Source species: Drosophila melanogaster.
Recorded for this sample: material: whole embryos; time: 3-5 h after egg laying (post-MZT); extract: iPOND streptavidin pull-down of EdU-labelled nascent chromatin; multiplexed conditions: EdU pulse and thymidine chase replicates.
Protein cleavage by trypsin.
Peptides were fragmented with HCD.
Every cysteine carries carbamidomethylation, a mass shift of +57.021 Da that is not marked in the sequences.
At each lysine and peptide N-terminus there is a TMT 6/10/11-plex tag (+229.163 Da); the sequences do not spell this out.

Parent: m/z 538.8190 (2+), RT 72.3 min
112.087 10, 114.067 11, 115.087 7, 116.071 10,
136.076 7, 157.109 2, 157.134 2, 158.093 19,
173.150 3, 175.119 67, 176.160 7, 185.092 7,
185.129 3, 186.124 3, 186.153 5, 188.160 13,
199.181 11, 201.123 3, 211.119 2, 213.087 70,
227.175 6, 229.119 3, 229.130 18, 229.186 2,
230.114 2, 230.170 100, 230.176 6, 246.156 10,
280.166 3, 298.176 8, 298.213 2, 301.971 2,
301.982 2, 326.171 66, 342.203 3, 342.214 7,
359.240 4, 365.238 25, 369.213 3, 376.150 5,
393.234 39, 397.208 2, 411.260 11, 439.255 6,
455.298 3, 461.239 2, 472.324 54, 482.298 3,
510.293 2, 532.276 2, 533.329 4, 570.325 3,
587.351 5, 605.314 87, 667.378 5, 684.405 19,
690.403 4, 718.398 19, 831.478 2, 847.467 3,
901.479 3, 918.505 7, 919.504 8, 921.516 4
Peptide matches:
1. YPDLIAR 99%
Chemical formula: C47[13C]4H82N11[15N]O13
Explained intensity: 83%
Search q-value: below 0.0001
Measured neutral mass: 1075.623 Da
Order not shown by the fragments: none
Marked peaks: 230.170 -> tag ion, 605.314 -> b3, 213.087 -> int(PD), 175.119 -> y1, 326.171 -> int(PDL), 472.324 -> y4, 393.234 -> b1, 365.238 -> a1, 684.405 -> y6, 718.398 -> b4, 158.093 -> y1-NH3, 229.130 -> y2-NH3, 199.181 -> int(LI-CO), 246.156 -> y2, 112.087 -> imm R-NH3, 136.076 -> imm Y, 185.092 -> int(PD-CO), 342.214 -> y3-NH3, 439.255 -> int(PDLI), 227.175 -> int(LI), 667.378 -> y6-NH3, 587.351 -> y5, 690.403 -> a4, 359.240 -> y3, 229.119 -> int(DL), 570.325 -> y5-NH3, 185.129 -> int(IA), 201.123 -> int(DL-CO), 342.203 -> int(DLI), 455.298 -> y4-NH3, 157.134 -> int(IA-CO), 510.293 -> int(PDLIA), 157.109 -> y1-H2O, 298.213 -> int(LIA), 831.478 -> b5